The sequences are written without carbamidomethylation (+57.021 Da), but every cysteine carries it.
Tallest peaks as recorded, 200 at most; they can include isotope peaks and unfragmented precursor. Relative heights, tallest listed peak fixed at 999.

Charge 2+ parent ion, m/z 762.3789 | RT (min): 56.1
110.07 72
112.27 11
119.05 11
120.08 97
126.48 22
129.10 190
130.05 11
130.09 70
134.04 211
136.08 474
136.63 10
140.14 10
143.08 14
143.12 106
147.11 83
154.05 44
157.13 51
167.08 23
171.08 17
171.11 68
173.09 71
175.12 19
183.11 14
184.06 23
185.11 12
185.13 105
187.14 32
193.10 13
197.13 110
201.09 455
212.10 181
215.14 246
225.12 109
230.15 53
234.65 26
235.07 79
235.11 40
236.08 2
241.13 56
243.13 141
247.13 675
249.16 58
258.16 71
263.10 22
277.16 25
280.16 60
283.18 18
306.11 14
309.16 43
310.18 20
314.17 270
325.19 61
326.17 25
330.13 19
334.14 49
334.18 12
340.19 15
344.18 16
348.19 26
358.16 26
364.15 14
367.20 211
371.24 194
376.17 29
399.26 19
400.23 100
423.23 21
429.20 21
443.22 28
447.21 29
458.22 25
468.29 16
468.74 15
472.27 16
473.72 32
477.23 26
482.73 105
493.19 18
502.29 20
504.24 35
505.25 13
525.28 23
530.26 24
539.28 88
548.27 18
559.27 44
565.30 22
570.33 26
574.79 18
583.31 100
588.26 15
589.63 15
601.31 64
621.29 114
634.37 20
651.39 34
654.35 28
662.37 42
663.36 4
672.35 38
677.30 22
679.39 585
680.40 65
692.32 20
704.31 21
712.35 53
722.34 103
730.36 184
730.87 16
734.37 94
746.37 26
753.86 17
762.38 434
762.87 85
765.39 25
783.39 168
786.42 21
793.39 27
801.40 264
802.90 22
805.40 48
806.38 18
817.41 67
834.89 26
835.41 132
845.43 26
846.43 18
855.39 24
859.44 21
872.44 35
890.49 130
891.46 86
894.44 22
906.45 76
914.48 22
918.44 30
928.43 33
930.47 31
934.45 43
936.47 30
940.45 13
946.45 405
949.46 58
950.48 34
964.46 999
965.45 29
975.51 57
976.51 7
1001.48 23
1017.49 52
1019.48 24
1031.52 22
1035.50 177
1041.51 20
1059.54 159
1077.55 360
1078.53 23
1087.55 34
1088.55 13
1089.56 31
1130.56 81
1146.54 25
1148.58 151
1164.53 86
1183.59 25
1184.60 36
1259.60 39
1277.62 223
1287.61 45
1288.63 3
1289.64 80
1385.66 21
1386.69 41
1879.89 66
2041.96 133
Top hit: ELTKEEAYIAELD
Posterior probability: 99%
PTMs: none | Molecular formula: C67H106N14O26 | Calculated mass: 1522.7403 Da | Bonds covered: 11 of 12 | Taxon: Sordaria macrospora | Precursor neutral mass: 1522.743 Da | Cleavage: one end was not made by the enzyme | Stretches of unproven order: E1-L2
Peak assignments: y1 = 134.04; immonium Y = 136.08; int(IA-CO) = 157.13; int(EA-CO) = 173.09; int(IA) = 185.13; int(EA) = 201.09; a2 = 215.14; b2-H2O = 225.12; int(TK) = 230.15; int(AY) = 235.11; b2 = 243.13; y2 = 247.13; int(YI-CO) = 249.16; int(YI) = 277.16; int(IAE) = 314.17; b3-H2O = 326.17; int(EEA) = 330.13; b3 = 344.18; int(AYI) = 348.19; y3-H2O = 358.16; int(EAY) = 364.15; y3 = 376.17; y4-H2O = 429.20; y4 = 447.21; int(KEEA) = 458.22; b4 = 472.27; b8-H2O++ = 473.72; int(EAYI) = 477.23; b8++ = 482.73; int(EEAY) = 493.19; b9-H2O++ = 530.26; b9++ = 539.28; b10++ = 574.79; b5-H2O = 583.31; b5 = 601.31; b6-H2O = 712.35; b6 = 730.36; prec-NH3++ = 753.86; prec++ = 762.38; b7-H2O = 783.39; b7 = 801.40; a8 = 936.47; b8-H2O = 946.45; b8 = 964.46; b9-H2O = 1059.54; b9 = 1077.55; b10-H2O = 1130.56; b10 = 1148.58; b11-H2O = 1259.60; b11 = 1277.62

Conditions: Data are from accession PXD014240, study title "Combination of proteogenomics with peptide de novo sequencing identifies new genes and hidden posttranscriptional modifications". The biological material was derived from Sordaria macrospora. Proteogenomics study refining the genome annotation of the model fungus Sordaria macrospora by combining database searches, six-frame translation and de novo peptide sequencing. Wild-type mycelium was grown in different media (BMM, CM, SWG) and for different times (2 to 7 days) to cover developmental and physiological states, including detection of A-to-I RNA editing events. Recorded for this sample: strain: R19027 (wild type); genotype: wild type; genome: PRJNA391581; material: mycelium; time: 7 days; medium: BMM liquid medium; method: trypsin digestion, pH 8. The protease here was trypsin.